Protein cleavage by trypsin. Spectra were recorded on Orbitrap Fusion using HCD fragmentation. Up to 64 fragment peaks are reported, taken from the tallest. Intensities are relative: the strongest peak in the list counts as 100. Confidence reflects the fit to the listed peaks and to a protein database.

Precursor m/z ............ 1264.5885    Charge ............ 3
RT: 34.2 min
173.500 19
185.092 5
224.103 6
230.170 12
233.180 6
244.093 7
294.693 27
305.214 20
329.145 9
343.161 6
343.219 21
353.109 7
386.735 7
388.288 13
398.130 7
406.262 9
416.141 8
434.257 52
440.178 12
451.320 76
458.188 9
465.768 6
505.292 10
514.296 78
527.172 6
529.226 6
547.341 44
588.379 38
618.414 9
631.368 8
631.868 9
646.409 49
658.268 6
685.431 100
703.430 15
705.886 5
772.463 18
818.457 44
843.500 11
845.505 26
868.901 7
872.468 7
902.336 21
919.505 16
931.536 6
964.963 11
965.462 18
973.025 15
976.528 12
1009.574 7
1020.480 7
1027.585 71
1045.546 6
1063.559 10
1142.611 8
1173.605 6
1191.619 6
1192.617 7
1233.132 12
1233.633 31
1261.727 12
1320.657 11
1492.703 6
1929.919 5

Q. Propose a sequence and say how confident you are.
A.
- [TMTpro]-ELVGDTGSQEGDNEQPSGSEAEEDPSASPHK[TMTpro], 0.99

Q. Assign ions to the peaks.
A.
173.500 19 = ?
185.092 5 = int. PS
224.103 6 = ?
230.170 12 = ?
233.180 6 = ?
244.093 7 = int. NE
294.693 27 = y2^2
305.214 20 = whole tag
329.145 9 = int. PSGS
343.161 6 = int. PSAS
343.219 21 = y3^2
353.109 7 = ?
386.735 7 = y4^2
388.288 13 = ?
398.130 7 = ?
406.262 9 = a1
416.141 8 = int. EGDN
434.257 52 = b1
440.178 12 = ?
451.320 76 = y1
458.188 9 = int. PSGSE
465.768 6 = y6^2
505.292 10 = y7-H2O^2
514.296 78 = y7^2
527.172 6 = ?
529.226 6 = int. PSGSEA
547.341 44 = b2
588.379 38 = y2
618.414 9 = a3
631.368 8 = ?
631.868 9 = ?
646.409 49 = b3
658.268 6 = ?
685.431 100 = y3
703.430 15 = b4
705.886 5 = ?
772.463 18 = y4
818.457 44 = b5
843.500 11 = y5
845.505 26 = ?
868.901 7 = ?
872.468 7 = ?
902.336 21 = ?
919.505 16 = b6
931.536 6 = ?
964.963 11 = y16^2
965.462 18 = y16^2 iso1
973.025 15 = ?
976.528 12 = b7
1009.574 7 = y7-H2O
1020.480 7 = y17-NH3^2
1027.585 71 = y7
1045.546 6 = b8-H2O
1063.559 10 = b8
1142.611 8 = y8
1173.605 6 = b9-H2O
1191.619 6 = b9
1192.617 7 = b9 iso1
1233.132 12 = ?
1233.633 31 = ?
1261.727 12 = ?
1320.657 11 = b10
1492.703 6 = b12
1929.919 5 = ?

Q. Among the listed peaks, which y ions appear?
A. y1, y2, y3, y4, y5, y6, y7, y8 and y16.

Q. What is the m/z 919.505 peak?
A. At m/z 919.505 the ion is b6, which denotes the first 6 residues (ELVGDT), charge 1+.